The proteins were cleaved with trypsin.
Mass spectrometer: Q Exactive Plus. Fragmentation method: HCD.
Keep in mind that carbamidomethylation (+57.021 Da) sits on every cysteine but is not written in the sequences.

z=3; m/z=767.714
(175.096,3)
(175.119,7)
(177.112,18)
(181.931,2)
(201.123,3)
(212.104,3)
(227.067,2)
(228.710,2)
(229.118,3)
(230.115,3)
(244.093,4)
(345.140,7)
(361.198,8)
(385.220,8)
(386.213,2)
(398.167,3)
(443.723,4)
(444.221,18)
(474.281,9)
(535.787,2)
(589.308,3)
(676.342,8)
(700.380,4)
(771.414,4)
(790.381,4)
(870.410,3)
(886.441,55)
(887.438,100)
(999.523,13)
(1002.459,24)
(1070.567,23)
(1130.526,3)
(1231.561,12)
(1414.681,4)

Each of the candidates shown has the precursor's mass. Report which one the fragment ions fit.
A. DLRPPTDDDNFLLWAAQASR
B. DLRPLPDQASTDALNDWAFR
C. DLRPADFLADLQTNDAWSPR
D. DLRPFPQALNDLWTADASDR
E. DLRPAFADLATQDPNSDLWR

Candidate E, DLRPAFADLATQDPNSDLWR. Totals of matched b and y ions: 3 for A, 3 for B, 4 for C, 3 for D and 22 for E.

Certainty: 99%
Peak annotations: {"y1": 175.119, "a2": 201.123, "internal PN": 212.104, "b2": 229.118, "internal TQ": 230.115, "internal QD": 244.093, "internal TQD": 345.140, "y2": 361.198, "b3": 385.220, "b7(2+)": 386.213, "b8(2+)": 443.723, "y7(2+)": 444.221, "y3": 474.281, "b10(2+)": 535.787, "y4": 589.308, "y5": 676.342, "b6": 700.380, "b7": 771.414, "y6": 790.381, "y7-17": 870.410, "b8": 886.441, "y7": 887.438, "b9": 999.523, "y8": 1002.459, "b10": 1070.567, "y9": 1130.526, "y10": 1231.561, "b13": 1414.681}